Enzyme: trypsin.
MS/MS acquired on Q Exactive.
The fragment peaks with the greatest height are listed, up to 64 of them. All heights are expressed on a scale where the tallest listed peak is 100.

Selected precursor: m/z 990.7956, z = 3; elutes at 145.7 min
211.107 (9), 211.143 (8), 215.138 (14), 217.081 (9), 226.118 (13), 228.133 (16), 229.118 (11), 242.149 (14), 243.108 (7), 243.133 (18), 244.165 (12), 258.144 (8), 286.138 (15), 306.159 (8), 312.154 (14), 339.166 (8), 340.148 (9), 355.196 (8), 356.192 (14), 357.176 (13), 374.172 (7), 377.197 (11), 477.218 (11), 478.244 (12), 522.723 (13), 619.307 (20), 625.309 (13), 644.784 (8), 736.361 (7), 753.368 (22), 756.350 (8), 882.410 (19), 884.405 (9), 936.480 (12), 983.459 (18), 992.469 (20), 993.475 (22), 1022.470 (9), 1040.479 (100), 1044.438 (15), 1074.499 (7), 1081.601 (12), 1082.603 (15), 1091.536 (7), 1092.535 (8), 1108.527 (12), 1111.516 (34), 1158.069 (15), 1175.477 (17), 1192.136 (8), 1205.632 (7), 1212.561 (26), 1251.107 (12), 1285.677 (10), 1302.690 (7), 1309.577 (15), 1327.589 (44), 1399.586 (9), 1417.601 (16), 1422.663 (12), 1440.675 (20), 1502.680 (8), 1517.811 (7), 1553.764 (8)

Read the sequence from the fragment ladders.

Precursor m/z 990.7956, charge 3+, neutral mass 2969.365 Da.

y series, read from the C-terminus, beginning at water plus a proton (19.018):
y2 306.159: +287.141 = perhaps M + R, or T + W (order unknown)
y3 377.197: +71.038 = A
y4 478.244: +101.047 = T
y5 625.309: +147.065 = F
y6 753.368: +128.059 = Q
y7 882.410: +129.042 = E
y8 983.459: +101.049 = T
y9 1040.479: +57.020 = G
y10 1111.516: +71.037 = A
y11 1212.561: +101.045 = T
y12 1327.589: +115.028 = D
y13 1440.675: +113.086 = L/I
y14 1553.764: +113.089 = L/I
Whole peptide (MH+) minus the last y ion: 1416.61 = a gap, not read here

We read the b series from the N-terminus, starting from a proton (1.007):
b2 228.133: +227.126 = perhaps A + R, or L/I + N, or Q + V (order unknown)
b3 357.176: +129.043 = E
b ion 756.350: +399.174 = a gap, not read here
b ion 884.405: +128.055 = Q
b ion 1044.438: +160.033 = C(+57.02)
b ion 1175.477: +131.039 = M
b ion 1417.601: +242.124 = perhaps E + L/I, or K + N (order unknown)

Putting the steps together: <227.126>E<399.174>QC(+57.02)M<242.124>LLDTAGTEQFTA<287.141>. This is not a full sequence. I and L are not distinguished.

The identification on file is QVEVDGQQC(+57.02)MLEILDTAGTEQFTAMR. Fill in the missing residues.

Gap 227.126 -> QV (227.127)
Gap 399.174 -> VDGQ (399.175)
Gap 242.124 -> LE (242.127)
Gap 287.141 -> MR (287.142)
The whole peptide comes to 2969.357 Da, against 2969.365 measured.

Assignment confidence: 98%
What each peak is: {"b2-NH3": 211.107, "int(LE-CO)": 215.138, "int(DT)": 217.081, "b2": 228.133, "int(VE)": 229.118, "int(LE)": 243.133, "y2": 306.159, "b3-H2O": 339.166, "b3-NH3": 340.148, "b3": 357.176, "int(MLE)": 374.172, "y3": 377.197, "y4": 478.244, "y5": 625.309, "y6": 753.368, "b7": 756.350, "y7": 882.410, "b8": 884.405, "y8": 983.459, "y9-H2O": 1022.470, "y9": 1040.479, "b9": 1044.438, "y10": 1111.516, "b10": 1175.477, "y11": 1212.561, "y12-H2O": 1309.577, "y12": 1327.589, "b12-H2O": 1399.586, "b12": 1417.601, "y13-H2O": 1422.663, "y13": 1440.675, "y14": 1553.764}